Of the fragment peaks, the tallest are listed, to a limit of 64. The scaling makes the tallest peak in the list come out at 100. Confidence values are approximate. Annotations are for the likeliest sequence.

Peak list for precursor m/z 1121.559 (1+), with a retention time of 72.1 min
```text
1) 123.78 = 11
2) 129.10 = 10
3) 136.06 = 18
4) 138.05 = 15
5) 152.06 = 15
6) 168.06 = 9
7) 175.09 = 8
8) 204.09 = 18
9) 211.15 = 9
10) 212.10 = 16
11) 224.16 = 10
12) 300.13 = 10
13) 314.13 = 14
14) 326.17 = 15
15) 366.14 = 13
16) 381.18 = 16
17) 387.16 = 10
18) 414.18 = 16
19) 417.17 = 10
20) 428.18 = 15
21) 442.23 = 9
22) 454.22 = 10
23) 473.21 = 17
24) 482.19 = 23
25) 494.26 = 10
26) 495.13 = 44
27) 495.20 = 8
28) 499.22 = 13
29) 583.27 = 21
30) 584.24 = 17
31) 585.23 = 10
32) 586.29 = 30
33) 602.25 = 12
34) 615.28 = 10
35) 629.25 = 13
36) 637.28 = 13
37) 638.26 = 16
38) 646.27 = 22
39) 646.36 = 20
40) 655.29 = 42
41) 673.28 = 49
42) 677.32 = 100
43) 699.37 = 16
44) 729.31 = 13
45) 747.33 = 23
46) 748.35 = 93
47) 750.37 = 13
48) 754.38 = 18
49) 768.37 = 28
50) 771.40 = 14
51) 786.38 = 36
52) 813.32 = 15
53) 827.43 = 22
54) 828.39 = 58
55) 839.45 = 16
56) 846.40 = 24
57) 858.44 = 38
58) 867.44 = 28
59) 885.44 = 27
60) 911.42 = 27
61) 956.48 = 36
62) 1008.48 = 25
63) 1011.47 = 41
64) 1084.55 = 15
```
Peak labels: y6 at 748.35, y7 at 911.42, y8 at 1008.48, b2 at 211.15, b5 at 586.29, b6 at 699.37, b7 at 827.43, b8 at 956.48
Call: LPYPDLQEF, probability 99%
Calculated monoisotopic mass: 1120.5441 Da
Bonds covered: 7 of 8
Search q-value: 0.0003
Source protein: AMP deaminase 2 (AMPD2, Q01433)
Location: 293-301
Organism: Homo sapiens
Observed mass: 1120.552 Da
Stretches of unproven order: P4-D5

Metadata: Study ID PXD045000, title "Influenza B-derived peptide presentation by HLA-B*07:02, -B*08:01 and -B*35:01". The material is from Homo sapiens. Recorded for this sample: strain: C1R.B*35:01; material: B-lymphoblastoid cells; genotype: transfected with HLA-B*35:01; treatment: uninfected; extract: HLA class I peptides immunopurified with W6/32 antibody; fraction: pool 8. Keep in mind that nobody digested this sample with a protease before measuring it. MS used: Q Exactive.